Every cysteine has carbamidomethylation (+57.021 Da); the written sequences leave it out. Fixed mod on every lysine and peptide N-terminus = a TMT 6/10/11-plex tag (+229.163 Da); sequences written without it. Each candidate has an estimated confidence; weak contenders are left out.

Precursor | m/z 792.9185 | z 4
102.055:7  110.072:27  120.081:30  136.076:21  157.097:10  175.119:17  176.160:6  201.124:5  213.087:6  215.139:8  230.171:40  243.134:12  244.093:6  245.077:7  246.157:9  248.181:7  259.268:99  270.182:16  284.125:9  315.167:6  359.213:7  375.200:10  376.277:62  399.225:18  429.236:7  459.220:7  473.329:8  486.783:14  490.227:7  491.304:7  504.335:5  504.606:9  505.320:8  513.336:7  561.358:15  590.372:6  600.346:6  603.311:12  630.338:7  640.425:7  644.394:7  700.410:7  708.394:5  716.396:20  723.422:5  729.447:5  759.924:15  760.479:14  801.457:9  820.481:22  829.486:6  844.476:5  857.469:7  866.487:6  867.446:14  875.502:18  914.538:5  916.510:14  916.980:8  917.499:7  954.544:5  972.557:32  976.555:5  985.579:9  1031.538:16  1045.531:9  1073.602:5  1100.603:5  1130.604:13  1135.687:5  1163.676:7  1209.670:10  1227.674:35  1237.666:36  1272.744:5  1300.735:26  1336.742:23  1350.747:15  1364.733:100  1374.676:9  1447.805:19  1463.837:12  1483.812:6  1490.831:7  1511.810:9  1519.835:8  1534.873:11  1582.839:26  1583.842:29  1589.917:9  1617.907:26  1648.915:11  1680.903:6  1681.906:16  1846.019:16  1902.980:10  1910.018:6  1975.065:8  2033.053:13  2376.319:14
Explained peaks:
mz,ion
102.055,E immonium
110.072,H immonium
120.081,F immonium
175.119,y1
230.171,whole tag
246.157,y2
359.213,b1
375.200,y3
399.225,int. AVID
429.236,int. DSIL
490.227,y4
504.606,b10 3+
603.311,y5
716.396,y6
829.486,y7
916.510,y8
1031.538,y9
1130.604,y10
1163.676,b8-CH4SO
1209.670,b8-H2O
1227.674,b8
1300.735,b9-CH4SO
1336.742,a9
1364.733,b9
1374.676,y12
1447.805,b10-CH4SO
1483.812,a10
1511.810,b10
1582.839,b11
1583.842,b11 13C
1617.907,b12-CH4SO
1681.906,b12
1846.019,b14-CH4SO
1910.018,b14
1975.065,b15-CH4SO
Possible sequences:
1) EQM[+15.9949]VQRPLHFAVIDEVDSILIDEAR (prob. 0.99)
PTMs: oxidation on M3
Formula: C136[13C]4H227N36[15N]O44S
Theoretical neutral mass: 3167.6488 Da
Mass error: -1.2 ppm
Matched intensity: 45%
Source protein: Protein translocase subunit SecA (secA, P28366)
Location: 194-218
Observed mass: 3167.645 Da
Stretches of unproven order: Q2-L8

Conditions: The biological source of the sample is Bacillus subtilis PY79. Conditions of this sample: strain: PY79; material: mature spores; extract: high pH reversed-phase peptide fraction; fraction: 2. Enzymatic digestion was performed using trypsin. Instrument for these spectra: Orbitrap Fusion.